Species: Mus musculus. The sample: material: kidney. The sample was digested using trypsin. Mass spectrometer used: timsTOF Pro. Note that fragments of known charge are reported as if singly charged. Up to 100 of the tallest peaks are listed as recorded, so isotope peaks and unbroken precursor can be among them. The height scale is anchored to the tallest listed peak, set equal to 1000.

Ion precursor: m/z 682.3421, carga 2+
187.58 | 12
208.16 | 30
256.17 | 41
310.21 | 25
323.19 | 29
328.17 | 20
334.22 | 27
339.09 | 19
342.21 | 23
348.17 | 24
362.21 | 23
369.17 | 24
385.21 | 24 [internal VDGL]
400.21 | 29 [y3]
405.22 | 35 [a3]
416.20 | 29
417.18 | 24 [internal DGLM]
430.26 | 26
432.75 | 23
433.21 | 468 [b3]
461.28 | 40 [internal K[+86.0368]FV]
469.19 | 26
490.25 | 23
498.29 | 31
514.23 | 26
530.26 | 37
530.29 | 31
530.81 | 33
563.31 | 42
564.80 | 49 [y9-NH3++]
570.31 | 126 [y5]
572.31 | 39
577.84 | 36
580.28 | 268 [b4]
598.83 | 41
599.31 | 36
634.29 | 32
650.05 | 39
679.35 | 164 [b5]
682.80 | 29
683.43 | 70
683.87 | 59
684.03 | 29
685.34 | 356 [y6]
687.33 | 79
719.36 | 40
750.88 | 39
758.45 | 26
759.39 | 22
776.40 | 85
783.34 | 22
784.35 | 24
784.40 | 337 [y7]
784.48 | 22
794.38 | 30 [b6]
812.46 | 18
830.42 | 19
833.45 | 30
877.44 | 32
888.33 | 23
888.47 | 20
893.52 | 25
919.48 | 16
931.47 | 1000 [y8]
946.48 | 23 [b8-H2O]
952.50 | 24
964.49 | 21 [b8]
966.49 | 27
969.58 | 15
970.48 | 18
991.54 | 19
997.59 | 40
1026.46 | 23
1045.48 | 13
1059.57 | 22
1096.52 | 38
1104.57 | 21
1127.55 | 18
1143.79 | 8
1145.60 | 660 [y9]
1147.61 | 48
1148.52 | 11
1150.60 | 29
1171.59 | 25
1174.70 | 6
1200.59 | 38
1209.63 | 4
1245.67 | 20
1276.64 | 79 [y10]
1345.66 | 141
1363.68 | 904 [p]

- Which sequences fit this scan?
  SMK[+86.0368]FVDGLMIH
Conf.: 0.90

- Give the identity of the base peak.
  The m/z 931.47 peak is y8, meaning the last 8 residues (FVDGLMIH), charge 1+.

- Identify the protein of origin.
  Small ribosomal subunit protein uS3 (Rps3, P62908), residues 149 to 159.

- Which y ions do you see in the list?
  y3, y5, y6, y7, y8, y9 and y10.

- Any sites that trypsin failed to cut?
  Zero.